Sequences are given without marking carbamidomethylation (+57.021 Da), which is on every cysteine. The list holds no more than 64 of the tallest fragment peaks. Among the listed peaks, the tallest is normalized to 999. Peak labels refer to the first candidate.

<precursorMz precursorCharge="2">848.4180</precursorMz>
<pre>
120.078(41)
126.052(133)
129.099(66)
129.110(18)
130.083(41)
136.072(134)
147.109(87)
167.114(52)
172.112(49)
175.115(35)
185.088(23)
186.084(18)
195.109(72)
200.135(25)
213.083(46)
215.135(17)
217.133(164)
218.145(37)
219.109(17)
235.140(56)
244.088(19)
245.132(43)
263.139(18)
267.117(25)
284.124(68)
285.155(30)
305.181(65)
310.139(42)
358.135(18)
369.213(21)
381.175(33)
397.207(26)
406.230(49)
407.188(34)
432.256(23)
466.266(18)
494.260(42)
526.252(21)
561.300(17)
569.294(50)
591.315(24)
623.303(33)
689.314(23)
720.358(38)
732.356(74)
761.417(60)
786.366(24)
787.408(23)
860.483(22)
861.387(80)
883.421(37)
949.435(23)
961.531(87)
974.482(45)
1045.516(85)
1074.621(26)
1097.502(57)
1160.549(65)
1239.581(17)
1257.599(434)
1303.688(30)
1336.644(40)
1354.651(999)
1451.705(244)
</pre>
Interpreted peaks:
ion	m/z
y12	1354.651
y11	1257.599
y13	1451.705
y9	1045.516
y6	732.356
internal PDA	284.124
y3	305.181
y10	1160.549
y5	569.294
y4	406.230
y8	974.482
b2	245.132
internal PPD	310.139
internal PPDAI	494.260
y12-18	1336.644
internal PPDA	381.175
internal PPDAIE	623.303
internal PDAI	397.207
internal PPPDAI	591.315
internal PDAIEY	689.314
internal PDAIE	526.252
y11-18	1239.581
Ranked matches:
* MIPPPDAIEYYTSAK: high
Modified residues: none; Monoisotopic mass: 1694.8226 Da; Error: -0.7 ppm; Matched intensity: 58%; Bond coverage: 10 of 14; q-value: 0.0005; Protein match: Large ribosomal subunit protein uL15m (LOC118273266, A0A2H1VD17); Protein positions: 202-216; Measured neutral mass: 1694.821 Da

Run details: Organisms in this study: Spodoptera frugiperda and Trichoplusia ni. The sample: strain: Sf21; material: cells; extract: tryptic peptides, high pH reversed-phase prefractionated; method: MaxQuant Andromeda peak list, HCD FTMS. The proteins were cleaved with trypsin. Fragment peaks have been charge-reduced to 1+ wherever their charge could be determined.